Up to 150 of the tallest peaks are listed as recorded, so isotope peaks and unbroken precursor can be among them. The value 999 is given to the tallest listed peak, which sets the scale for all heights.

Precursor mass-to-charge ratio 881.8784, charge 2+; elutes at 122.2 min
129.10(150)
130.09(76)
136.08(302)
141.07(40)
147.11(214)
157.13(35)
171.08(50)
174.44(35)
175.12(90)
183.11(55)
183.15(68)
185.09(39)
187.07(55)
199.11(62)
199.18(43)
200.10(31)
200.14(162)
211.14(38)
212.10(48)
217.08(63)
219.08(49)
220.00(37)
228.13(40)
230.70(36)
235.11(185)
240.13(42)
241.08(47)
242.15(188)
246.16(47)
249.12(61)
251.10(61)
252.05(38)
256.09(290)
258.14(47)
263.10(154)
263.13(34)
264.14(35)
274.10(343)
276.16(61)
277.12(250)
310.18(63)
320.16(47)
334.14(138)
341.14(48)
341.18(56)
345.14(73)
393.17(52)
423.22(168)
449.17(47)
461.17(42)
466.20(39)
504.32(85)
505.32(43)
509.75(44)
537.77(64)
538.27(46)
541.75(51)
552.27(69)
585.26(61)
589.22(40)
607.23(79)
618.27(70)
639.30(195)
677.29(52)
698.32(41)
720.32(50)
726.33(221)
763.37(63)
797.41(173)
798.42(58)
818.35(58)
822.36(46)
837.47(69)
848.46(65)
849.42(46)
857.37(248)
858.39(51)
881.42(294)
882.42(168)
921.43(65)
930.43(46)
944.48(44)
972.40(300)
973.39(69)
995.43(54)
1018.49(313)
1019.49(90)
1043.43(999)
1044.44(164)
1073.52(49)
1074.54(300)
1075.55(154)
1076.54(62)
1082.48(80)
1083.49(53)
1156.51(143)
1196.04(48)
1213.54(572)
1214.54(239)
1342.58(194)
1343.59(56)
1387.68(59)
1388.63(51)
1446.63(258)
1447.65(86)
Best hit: ASDFEGIADMSSEFEK
Posterior probability: 0.99
Mods: none; Calculated mass: 1761.7403 Da; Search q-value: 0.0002; Protein: 5'-3' exoribonuclease 2 (Xrn2, Q9DBR1); Location: 572-587
Ion assignments: {"147.11": "y1", "276.16": "y2", "423.22": "y3", "552.27": "y4", "639.30": "y5", "726.33": "y6", "857.37": "y7", "972.40": "y8", "1043.43": "y9", "1156.51": "y10", "1213.54": "y11", "1342.58": "y12", "274.10": "b3", "607.23": "b6", "720.32": "b7", "129.10": "y1-H2O", "130.09": "y1-NH3", "258.14": "y2-H2O", "141.07": "b2-H2O", "256.09": "b3-H2O", "589.22": "b6-H2O", "187.07": "int. EG", "217.08": "int. SE", "219.08": "int. MS", "235.11": "int. DF-CO", "242.15": "int. GIA", "249.12": "int. FE-CO", "263.10": "int. DF", "277.12": "int. FE", "334.14": "int. FEG", "1044.44": "y9 M+1", "1214.54": "y11 M+1", "1343.59": "y12 M+1"}

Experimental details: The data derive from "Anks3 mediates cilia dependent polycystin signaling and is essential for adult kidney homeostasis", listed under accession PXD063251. Species sampled: Mus musculus. Anti-Anks3 immunoprecipitation with Protein G magnetic beads; SDS-PAGE, 75 kDa band excised, in-gel reduction, alkylation and trypsin digestion; nanoACQUITY C18 nanoLC, Orbitrap HCD MS/MS, label-free quantitation, triplicate injections. The sample: strain: Pkd1 flox/flox; Pax8rtTA; TetOCre; material: primary kidney cell culture; extract: anti-Anks3 immunoprecipitate, 75 kDa gel band. enzyme=trypsin. Acquisition instrument: Q Exactive Plus.